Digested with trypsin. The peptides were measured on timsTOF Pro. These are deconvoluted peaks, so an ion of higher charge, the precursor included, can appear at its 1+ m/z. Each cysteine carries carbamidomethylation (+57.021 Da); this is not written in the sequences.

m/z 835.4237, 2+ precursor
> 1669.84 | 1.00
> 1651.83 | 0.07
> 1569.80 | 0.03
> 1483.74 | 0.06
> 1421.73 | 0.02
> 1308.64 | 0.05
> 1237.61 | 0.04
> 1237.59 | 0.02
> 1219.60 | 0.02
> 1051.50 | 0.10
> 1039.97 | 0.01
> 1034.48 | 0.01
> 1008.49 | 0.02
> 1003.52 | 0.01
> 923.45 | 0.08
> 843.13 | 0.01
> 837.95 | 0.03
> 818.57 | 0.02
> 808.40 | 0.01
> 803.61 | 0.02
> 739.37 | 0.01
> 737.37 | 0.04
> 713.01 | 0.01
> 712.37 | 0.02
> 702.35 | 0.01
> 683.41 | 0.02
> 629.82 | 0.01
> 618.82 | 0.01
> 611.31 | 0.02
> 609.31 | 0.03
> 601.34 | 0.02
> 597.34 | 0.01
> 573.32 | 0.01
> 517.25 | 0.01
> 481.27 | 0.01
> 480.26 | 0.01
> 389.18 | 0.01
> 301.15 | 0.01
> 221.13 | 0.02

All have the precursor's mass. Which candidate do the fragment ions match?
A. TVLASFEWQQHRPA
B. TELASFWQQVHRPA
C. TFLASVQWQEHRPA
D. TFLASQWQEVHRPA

Option C.

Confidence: 99%
Peak identities: 480.26 -> y4, 517.25 -> y8-H2O^2+, 601.34 -> b6-H2O, 609.31 -> y5, 737.37 -> y6, 923.45 -> y7, 1034.48 -> y8-NH3, 1051.50 -> y8, 1219.60 -> y10-H2O, 1237.61 -> y10, 1308.64 -> y11, 1421.73 -> y12, 1483.74 -> b12, 1669.84 -> parent